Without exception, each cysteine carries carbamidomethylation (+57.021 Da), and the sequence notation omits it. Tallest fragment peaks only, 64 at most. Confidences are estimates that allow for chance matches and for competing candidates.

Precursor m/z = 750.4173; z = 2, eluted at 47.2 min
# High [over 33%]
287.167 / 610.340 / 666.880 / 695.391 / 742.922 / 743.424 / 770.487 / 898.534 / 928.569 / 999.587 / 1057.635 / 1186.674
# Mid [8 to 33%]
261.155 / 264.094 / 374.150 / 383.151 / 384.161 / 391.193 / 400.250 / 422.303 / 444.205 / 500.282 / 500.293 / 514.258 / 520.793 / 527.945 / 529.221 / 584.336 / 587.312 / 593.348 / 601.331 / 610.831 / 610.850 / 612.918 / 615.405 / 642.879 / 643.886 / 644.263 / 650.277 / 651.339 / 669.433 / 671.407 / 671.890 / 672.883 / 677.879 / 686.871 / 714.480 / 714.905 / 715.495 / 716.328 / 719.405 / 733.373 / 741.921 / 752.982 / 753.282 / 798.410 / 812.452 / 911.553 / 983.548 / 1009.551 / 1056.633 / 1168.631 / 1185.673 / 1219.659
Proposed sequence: ASGVEGADVVKLLNK (confidence 0.99)
Modifications: none; Chemical formula: C65H114N18O22; Intensity explained: 19%; Cleavages seen: 8 of 14; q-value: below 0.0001
Assignments: 261.155 (y2), 444.205 (b5), 584.336 (y11-H2O++), 593.348 (y11++), 615.405 (y5), 642.879 (y12++), 714.480 (y6), 714.905 (y14++), 741.921 (precursor-NH3++), 911.553 (y8-NH3), 928.569 (y8), 1056.633 (y10), 1168.631 (y11-NH3), 1185.673 (y11)

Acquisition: Recorded for this sample: organism: Macaca fascicularis; material: sperm. Cleaved with trypsin. The peptides were measured on timsTOF Pro.